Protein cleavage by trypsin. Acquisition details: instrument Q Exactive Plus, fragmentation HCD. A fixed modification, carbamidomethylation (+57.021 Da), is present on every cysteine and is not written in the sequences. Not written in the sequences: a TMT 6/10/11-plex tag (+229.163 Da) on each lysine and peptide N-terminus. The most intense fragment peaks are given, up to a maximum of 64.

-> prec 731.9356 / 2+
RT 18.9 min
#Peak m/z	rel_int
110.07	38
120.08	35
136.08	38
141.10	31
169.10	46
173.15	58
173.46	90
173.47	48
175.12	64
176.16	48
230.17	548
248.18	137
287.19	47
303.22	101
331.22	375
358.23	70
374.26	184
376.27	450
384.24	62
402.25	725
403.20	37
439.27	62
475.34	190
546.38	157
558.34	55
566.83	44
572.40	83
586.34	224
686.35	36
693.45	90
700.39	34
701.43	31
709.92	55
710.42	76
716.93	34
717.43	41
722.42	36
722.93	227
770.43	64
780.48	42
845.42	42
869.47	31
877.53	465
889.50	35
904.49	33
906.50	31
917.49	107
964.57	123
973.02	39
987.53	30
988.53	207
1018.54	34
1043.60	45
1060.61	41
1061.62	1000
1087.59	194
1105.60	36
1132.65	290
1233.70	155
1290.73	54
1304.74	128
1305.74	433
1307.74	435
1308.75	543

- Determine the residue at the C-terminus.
  Lysine (K).

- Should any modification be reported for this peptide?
  No, nothing to report.

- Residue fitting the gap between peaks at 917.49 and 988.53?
  Gap: 71.04 | Match: alanine (A) | Residue mass: 71.04

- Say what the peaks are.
  - y(1), 376.27
- y(2), 475.34
- y(3), 546.38
- y(4), 693.45
- y(5), 780.48
- y(6), 877.53
- y(6)++, 439.27
- y(7), 964.57
- y(8), 1061.62
- y(9), 1132.65
- y(9)++, 566.83
- b(1), 331.22
- b(2), 402.25
- b(4), 586.34
- b(7), 917.49
- b(8), 988.53
- b(9), 1087.59
- y(8)-H2O, 1043.60
- b(2)-H2O, 384.24
- a(1), 303.22
- a(2), 374.26
- a(4), 558.34
- a(7), 889.50
- parent-H2O++, 722.93
- AP-CO internal, 141.10
- AP internal, 169.10
- PSFA internal, 403.20
- imm. F, 120.08
- tag ion, 230.17

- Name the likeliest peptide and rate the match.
  TAPSPSFAVK, 0.99

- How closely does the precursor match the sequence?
  By calculation the m/z is 731.9371, which means an error of -2.1 ppm.

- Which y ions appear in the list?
  y1, y2, y3, y4, y5, y6, y7, y8 and y9.